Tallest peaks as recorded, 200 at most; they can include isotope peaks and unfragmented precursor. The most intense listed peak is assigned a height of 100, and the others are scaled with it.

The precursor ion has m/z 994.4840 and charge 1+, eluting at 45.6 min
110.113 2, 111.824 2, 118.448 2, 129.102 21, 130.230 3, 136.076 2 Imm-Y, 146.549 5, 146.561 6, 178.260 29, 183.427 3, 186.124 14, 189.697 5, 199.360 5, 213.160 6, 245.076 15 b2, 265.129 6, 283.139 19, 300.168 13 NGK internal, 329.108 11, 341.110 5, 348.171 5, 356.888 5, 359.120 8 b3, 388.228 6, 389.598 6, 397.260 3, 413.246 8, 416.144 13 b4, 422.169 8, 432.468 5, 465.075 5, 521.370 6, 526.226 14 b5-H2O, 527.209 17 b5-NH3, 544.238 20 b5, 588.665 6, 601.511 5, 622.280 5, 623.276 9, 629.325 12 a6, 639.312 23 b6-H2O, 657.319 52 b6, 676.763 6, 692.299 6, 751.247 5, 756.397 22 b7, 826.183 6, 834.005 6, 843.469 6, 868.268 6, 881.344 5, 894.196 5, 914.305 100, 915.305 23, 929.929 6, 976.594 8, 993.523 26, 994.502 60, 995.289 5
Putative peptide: DENGKIVGY
Assignment confidence: firm
Formula: C43H67N11O16
Precursor error: -0.0 ppm
Matched intensity: 29%
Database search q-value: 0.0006
Organism: Homo sapiens
Precursor neutral mass: 993.477 Da
Order not fixed by the main ion series: D1-E2, G8-Y9

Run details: The sample was prepared from Homo sapiens. Recorded for this sample: clinical group: acute myeloid leukemia; extract: HLA-bound peptides (immunoprecipitation). The peptides under study were measured in the absence of a protease digestion step. Fragmentation was done with HCD.